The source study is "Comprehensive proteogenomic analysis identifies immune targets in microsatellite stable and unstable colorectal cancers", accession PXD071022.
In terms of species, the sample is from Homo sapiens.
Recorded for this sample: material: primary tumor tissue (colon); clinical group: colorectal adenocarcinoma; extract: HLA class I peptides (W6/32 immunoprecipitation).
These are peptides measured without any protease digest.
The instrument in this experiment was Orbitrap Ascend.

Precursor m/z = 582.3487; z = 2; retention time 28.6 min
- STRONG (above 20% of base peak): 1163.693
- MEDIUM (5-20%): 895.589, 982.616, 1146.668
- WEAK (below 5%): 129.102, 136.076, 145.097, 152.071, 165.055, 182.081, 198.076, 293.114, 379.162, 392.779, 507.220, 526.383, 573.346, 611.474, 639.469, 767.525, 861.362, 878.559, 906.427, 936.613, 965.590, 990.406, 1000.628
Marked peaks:
| m/z | ion |
|---|---|
| 136.08 | imm(Y) |
| 182.08 | y1 |
| 379.16 | y3-H2O |
| 507.22 | y4-H2O |
| 526.38 | b4 |
| 573.35 | prec-H2O 2+ |
| 611.47 | a5 |
| 639.47 | b5 |
| 767.53 | b6 |
| 878.56 | b7-NH3 |
| 895.59 | b7 |
| 965.59 | b8-NH3 |
| 982.62 | b8 |
| 1163.69 | prec |
Proposed peptide: RKLKIQQSY
Confidence: secure
PTMs: none
Molecular formula: C52H90N16O14
Calculated monoisotopic mass: 1162.6822 Da
Precursor mass error: +0.5 ppm
Explained intensity: 82%
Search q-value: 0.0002
Taxon: Homo sapiens